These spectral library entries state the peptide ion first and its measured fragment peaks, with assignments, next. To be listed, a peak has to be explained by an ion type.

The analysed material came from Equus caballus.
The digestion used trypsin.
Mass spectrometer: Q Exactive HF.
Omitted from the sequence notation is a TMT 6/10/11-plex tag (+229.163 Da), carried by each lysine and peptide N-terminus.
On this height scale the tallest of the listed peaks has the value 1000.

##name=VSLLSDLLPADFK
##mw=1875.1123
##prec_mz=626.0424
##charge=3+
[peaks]
844.497   1000 = b6
523.343   433 = y2
529.354   376 = b3
806.460   333 = y5
230.170   262 = intact tag
638.370   258 = y3
376.275   217 = y1
709.407   199 = y4
141.102   184 = int PA-CO
642.438   177 = b4
957.580   152 = b7
416.270   146 = b2
284.124   118 = int PAD
169.097   112 = int PA
329.238   103 = b1
301.243   67 = a1
403.733   62 = y5++
501.359   61 = a3
729.470   60 = b5
711.459   47 = b5-H2O
826.484   46 = b6-H2O
511.343   41 = b3-H2O
929.585   34 = a7
120.081   33 = Imm-F
203.066   25 = int SD
183.113   18 = int SL-H2O
1070.665   17 = b8
614.443   16 = a4
398.260   16 = b2-H2O
201.123   15 = int SL
788.449   14 = y5-H2O
298.139   11 = int LSD-H2O
431.192   11 = int PADF
316.150   10 = int LSD
$$$$
P(correct): 0.99

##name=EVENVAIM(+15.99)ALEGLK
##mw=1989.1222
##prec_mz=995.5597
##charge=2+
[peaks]
230.170   1000 = intact tag
701.366   611 = b4
359.212   551 = b1
871.471   528 = b6
376.275   498 = y1
546.381   446 = y3
800.434   422 = b5
963.568   347 = p-CH4SO++
587.324   345 = b3
942.582   276 = y7-CH4SO
458.281   254 = b2
772.440   244 = a5
331.217   214 = a1
984.556   209 = b7
675.423   193 = y4
1126.701   177 = y9-CH4SO
859.545   154 = y6
430.286   149 = a2
788.508   121 = y5
673.371   119 = a4
956.561   117 = a7
489.359   109 = y2
343.161   109 = int VEN
1055.666   107 = y8-CH4SO
1067.592   94 = b8-CH4SO
559.329   79 = a3
1138.629   62 = b9-CH4SO
$$$$
P(correct): 0.99

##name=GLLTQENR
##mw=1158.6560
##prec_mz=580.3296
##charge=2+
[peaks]
230.170   1000 = intact tag
175.119   616 = y1
289.161   473 = y2
513.360   432 = b3
400.275   317 = b2
272.135   257 = y2-NH3
614.407   233 = b4
287.191   180 = b1
742.467   172 = b5
158.092   154 = y1-NH3
112.087   149 = Imm-R-NH3
372.280   141 = a2
596.398   129 = b4-H2O
871.510   128 = b6
647.310   118 = y5
485.366   93 = a3
843.510   90 = a6
571.820   73 = p-NH3++
714.470   64 = a5
760.393   64 = y6
724.454   57 = b5-H2O
873.476   54 = y7
$$$$
P(correct): 0.99

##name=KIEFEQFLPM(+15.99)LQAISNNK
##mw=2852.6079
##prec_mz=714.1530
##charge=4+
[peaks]
617.365   1000 = b6++
690.899   888 = b7++
747.441   471 = b8++
245.095   445 = int PM(+15.99)
230.170   366 = intact tag
120.081   334 = Imm-F
553.336   202 = b5++
376.275   187 = y1
604.361   155 = y3
804.477   142 = y5
490.318   142 = y2
875.514   109 = y6
358.179   92 = int LPM(+15.99)
486.238   70 = int PM(+15.99)LQ
1233.724   68 = b6
415.280   67 = b3++
674.366   65 = y4-NH3
488.815   55 = b4++
1493.876   53 = b8
1380.793   50 = b7
1105.667   50 = b5
242.150   47 = int LQ
786.468   38 = y5-H2O
869.486   34 = b10++
313.187   32 = int LQA
858.492   31 = y6-NH3
200.103   28 = int QA
473.292   27 = y2-NH3
829.553   26 = b3
787.452   24 = y5-NH3
681.893   24 = b7-H2O++
$$$$
P(correct): 0.99